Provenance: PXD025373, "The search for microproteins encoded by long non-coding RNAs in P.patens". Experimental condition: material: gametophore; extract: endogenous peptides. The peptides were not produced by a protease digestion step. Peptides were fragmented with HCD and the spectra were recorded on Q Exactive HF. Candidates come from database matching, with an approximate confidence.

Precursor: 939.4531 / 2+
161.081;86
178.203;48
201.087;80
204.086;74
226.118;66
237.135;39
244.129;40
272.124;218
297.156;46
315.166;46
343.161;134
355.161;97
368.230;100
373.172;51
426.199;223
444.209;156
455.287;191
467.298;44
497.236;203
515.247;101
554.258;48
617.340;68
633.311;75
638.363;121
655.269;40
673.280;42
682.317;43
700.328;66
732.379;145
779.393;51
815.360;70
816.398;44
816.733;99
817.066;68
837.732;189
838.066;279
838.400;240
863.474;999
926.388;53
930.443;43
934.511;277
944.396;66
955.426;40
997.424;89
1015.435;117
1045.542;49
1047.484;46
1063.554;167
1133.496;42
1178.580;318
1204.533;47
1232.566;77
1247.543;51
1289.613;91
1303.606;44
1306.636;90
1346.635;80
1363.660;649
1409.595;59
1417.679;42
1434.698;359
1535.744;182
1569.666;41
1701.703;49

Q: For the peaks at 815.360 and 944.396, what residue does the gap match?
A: The match is glutamate (E): gap 129.036, residue mass 129.043.

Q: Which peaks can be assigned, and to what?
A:
201.09 → int(AE)
226.12 → int(PQ)
237.14 → int(VH)
244.13 → a(3)
272.12 → b(3)
297.16 → int(APQ)
315.17 → a(4)
343.16 → b(4)
368.23 → y(3)
373.17 → int(AEAT)
426.20 → b(5)-H2O
444.21 → b(5)
467.30 → y(4)
497.24 → b(6)-H2O
515.25 → b(6)
554.26 → b(7)-H2O
633.31 → int(PQGNVH)
638.36 → y(6)
682.32 → b(8)-H2O
700.33 → b(8)
815.36 → b(9)
863.47 → y(8)
926.39 → b(10)-H2O
930.44 → prec-H2O^2
934.51 → y(9)
944.40 → b(10)
997.42 → b(11)-H2O
1015.44 → b(11)
1045.54 → y(10)-H2O
1063.55 → y(10)
1178.58 → y(11)
1289.61 → y(12)-NH3
1306.64 → y(12)
1346.64 → y(13)-NH3
1363.66 → y(13)
1417.68 → y(14)-NH3
1434.70 → y(14)
1535.74 → y(15)

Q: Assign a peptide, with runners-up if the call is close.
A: AAEATAGQDEAPQGNVHVL (99%)

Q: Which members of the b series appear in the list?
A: b3, b4, b5, b6, b8, b9, b10 and b11.